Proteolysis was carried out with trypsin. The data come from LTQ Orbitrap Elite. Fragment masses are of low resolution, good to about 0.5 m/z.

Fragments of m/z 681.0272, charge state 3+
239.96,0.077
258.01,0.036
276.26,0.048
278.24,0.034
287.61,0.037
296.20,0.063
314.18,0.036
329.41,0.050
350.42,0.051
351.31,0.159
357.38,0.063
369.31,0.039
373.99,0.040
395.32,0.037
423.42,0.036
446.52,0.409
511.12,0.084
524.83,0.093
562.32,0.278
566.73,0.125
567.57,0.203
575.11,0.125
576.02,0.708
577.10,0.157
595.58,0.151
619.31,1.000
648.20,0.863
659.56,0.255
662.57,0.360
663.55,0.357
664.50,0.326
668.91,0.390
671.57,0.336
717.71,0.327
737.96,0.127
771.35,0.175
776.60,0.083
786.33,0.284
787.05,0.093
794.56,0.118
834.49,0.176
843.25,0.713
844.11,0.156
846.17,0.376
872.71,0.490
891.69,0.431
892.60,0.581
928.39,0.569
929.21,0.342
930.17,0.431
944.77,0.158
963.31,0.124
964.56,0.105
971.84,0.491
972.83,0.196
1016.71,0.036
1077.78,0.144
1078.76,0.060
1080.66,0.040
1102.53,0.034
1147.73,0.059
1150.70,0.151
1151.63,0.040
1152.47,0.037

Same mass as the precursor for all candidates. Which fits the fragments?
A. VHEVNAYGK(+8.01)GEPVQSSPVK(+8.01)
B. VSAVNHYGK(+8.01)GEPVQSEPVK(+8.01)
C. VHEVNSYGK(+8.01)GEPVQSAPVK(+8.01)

B, VSAVNHYGK(+8.01)GEPVQSEPVK(+8.01).

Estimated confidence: 99%
Ion assignments: 351.31 y3; 794.56 y7; 891.69 y8; 446.52 y8^2; 1077.78 y10; 717.71 y13^2; 786.33 y14^2; 843.25 y15^2; 562.32 y15^3; 892.60 y16^2; 595.58 y16^3; 928.39 y17^2; 619.31 y17^3; 971.84 y18^2; 648.20 y18^3; 258.01 b3; 357.38 b4; 771.35 b7; 1150.70 b11; 576.02 b11^2; 737.96 b14^2; 846.17 b16^2; 566.73 b11-H2O^2; 511.12 y9^2 or b10^2; 567.57 y5 or b11-NH3^2; 1078.76 y10 iso1; 1151.63 b11 iso1